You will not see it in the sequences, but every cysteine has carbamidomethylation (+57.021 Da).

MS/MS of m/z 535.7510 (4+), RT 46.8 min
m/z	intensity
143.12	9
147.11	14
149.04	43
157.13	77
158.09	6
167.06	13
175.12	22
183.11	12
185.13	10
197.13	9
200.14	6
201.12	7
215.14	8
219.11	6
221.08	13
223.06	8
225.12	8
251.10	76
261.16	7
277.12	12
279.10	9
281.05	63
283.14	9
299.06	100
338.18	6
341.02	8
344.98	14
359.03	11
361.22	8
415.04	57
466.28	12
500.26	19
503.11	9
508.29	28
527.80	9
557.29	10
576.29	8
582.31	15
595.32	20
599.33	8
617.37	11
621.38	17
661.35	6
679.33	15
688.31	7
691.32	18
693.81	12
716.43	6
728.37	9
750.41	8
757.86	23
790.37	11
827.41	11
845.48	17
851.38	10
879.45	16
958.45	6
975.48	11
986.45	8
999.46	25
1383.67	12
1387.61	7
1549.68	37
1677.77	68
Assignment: ALDYYMLRN[Deamidated]GDTMEYRK (95%)
Mods: deamidation on N9
Molecular formula: C93H142N24O30S2
Cleavages seen: 9 of 16
Species: Homo sapiens
Neutral mass: 2138.975 Da
Order not shown by the fragments: A1-L2, D3-Y4, L7-N9, G10-D11, T12-M13, Y15-R16
Explained peaks: y(1) 147.11 | y(3) 466.28 | y(4) 595.32 | y(6) 827.41 | y(8) 999.46 | y(11) 1383.67 | y(12)^2+ 757.86 | y(13) 1677.77 | b(2) 185.13 | a(2) 157.13

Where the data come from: The sample analysed here came from Homo sapiens. The sample: material: laser-microdissected glomeruli (FFPE kidney biopsy); clinical group: C3 glomerulonephritis. Digest: trypsin.